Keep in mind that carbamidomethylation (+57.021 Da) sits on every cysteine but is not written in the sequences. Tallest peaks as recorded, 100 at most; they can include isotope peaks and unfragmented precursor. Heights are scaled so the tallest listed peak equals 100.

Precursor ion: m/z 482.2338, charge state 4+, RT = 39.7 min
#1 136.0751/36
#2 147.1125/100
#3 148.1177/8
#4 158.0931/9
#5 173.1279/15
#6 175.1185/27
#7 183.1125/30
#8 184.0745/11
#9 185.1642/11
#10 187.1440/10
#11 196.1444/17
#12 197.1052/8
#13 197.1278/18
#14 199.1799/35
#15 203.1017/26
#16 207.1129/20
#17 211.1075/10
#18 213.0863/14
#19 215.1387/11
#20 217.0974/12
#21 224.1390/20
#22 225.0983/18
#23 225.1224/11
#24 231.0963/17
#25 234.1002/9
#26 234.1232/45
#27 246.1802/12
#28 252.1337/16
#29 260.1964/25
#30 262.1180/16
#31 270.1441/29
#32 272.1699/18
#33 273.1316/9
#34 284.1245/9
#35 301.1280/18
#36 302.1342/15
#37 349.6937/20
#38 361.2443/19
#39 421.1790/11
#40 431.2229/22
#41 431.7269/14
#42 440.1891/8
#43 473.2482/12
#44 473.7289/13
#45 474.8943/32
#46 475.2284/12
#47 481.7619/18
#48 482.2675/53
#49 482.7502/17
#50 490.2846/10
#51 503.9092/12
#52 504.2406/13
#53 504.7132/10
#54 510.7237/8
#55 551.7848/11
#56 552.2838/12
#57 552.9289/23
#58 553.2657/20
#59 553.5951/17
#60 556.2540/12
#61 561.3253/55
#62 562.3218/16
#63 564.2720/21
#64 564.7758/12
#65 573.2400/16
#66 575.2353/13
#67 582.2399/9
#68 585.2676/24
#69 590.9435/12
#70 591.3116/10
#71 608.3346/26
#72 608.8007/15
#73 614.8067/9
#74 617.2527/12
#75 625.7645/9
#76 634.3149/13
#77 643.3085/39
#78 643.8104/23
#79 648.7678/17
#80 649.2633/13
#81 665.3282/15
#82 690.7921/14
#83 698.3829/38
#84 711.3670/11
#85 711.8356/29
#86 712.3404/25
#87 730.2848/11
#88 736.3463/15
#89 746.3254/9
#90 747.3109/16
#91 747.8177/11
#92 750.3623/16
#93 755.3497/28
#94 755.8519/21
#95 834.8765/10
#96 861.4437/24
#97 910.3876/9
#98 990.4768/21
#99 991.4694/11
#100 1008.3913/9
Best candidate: [Acetyl]-LNFSHGTHEYHAETIK
Certainty: probable, 85%
PTMs: acetylation on the N-terminus; Elemental formula: C86H124N24O27; Calculated monoisotopic mass: 1924.9068 Da; Explained intensity: 57%; Bonds covered: 15 of 15; Source protein: Pyruvate kinase PKM (Pkm, P52480); Location: 74-89; Neutral mass: 1924.906 Da; Order not shown by the fragments: none
Peak labels: y1 147.11, y2 260.20, y3 361.24, y4 490.28, y5 561.33, y6 698.38, y6 2+ 349.69, y7 861.44, y7 2+ 431.22, y8 990.48, y9 2+ 564.27, y10 2+ 614.81, y11 2+ 643.31, y12 2+ 711.84, y12 3+ 474.89, y13 2+ 755.35, y13 3+ 503.91, y14 3+ 552.93, y15 3+ 590.94, b2 270.14, b4 504.24, b14 3+ 556.25, y11-H2O 2+ 634.31, b2-H2O 252.13, int(TI-CO) 187.14, int(TI-H2O) 197.13, int(ET-CO) 203.10, int(ET-H2O) 213.09, int(TI) 215.14, int(SH) 225.10, int(ET) 231.10, int(NF-CO) 234.12, int(NF) 262.12, int(YH-CO) 273.13, int(AET-H2O) 284.12, int(YH) 301.13, int(AET) 302.13, immonium Y 136.08, y1 M+1 148.12, y7 2+ M+1 431.73, y12 3+ M+1 475.23, y14 3+ M+1 553.27, y14 3+ M+2 553.60, y9 2+ M+1 564.78, y11 2+ M+1 643.81, y12 2+ M+1 712.34, y13 2+ M+1 755.85

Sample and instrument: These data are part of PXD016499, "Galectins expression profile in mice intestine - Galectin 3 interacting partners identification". Sample organism: Mus musculus. Recorded for this sample: strain: C57BL/6; material: jejunum enterocytes. Digestion protease: trypsin. Peptide fragmentation: HCD.